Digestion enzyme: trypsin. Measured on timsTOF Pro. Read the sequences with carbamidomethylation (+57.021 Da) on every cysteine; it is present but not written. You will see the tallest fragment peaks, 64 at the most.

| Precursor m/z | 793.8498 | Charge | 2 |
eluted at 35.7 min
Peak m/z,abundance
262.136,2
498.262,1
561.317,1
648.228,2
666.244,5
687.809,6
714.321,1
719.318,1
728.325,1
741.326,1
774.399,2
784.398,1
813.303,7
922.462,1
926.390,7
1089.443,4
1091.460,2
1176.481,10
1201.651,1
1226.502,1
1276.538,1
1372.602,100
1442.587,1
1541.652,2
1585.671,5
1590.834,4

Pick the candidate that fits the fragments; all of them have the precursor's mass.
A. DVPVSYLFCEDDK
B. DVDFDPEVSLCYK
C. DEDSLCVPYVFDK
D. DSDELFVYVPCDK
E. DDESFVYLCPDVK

Answer: A (DVPVSYLFCEDDK). The counts of b and y ions that match are 9 for A, 1 for B, 1 for C, 1 for D and 1 for E.

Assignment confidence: 0.99
Explained peaks:
262.136,y2+
498.262,b5+
648.228,y5-H2O+
666.244,y5+
774.399,b7+
813.303,y6+
926.390,y7+
1089.443,y8+
1176.481,y9+
1372.602,y11+